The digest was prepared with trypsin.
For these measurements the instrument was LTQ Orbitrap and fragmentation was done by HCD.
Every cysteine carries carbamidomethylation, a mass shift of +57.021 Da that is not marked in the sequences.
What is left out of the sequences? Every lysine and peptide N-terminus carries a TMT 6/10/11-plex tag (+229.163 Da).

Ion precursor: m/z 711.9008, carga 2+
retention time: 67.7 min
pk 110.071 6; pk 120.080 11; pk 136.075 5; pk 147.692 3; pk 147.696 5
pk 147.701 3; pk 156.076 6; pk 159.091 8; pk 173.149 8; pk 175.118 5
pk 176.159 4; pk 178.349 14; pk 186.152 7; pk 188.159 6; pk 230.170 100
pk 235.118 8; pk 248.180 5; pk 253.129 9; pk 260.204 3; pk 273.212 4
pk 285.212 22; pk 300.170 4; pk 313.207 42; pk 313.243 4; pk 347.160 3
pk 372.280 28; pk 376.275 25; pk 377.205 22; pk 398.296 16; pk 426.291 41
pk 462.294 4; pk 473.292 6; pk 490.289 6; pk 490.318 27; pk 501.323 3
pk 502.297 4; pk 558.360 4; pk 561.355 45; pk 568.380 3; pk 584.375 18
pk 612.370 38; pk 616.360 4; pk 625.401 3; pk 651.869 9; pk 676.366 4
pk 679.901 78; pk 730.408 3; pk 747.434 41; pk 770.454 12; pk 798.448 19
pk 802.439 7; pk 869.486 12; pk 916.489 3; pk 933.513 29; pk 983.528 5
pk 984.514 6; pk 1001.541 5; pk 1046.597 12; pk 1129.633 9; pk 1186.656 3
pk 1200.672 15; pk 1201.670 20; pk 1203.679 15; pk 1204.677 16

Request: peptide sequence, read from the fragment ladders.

The precursor m/z of 711.9008 at charge 2+ translates to a neutral mass of 1421.787 Da.

y ladder from the C-terminus, baseline water + proton = 19.018:
y1 376.275: +357.257 = K(+229.16)
y2 490.318: +114.043 = N
y3 561.355: +71.037 = A
y4 747.434: +186.079 = W
y5 933.513: +186.079 = W
y6 1046.597: +113.084 = L/I
Going from the last y ion to the whole peptide (MH+): 376.20 = M(+15.99) with the terminal +229.16

In the b series, reading runs from the N-terminus and begins at a proton (1.007):
b1 377.205: +376.198 = M(+15.99) with the terminal +229.16
b2 490.289: +113.084 = L/I
b3 676.366: +186.077 = W

The matching sequence is M[Oxidation]IWWANK, which has a calculated mass of 1421.790 Da. The ladders do not distinguish L from I.

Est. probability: 99%
Explained peaks: Imm-W 159.091 | cleaved tag 230.170 | y(1) 376.275 | b(1) 377.205 | b(2)-CH4SO 426.291 | a(2) 462.294 | y(2)-NH3 473.292 | b(2) 490.289 | y(2) 490.318 | y(3) 561.355 | b(3)-CH4SO 612.370 | b(3) 676.366 | precursor-CH4SO++ 679.901 | y(4)-NH3 730.408 | y(4) 747.434 | b(4)-CH4SO 798.448 | b(5)-CH4SO 869.486 | y(5)-NH3 916.489 | y(5) 933.513 | b(6)-CH4SO 983.528 | y(6) 1046.597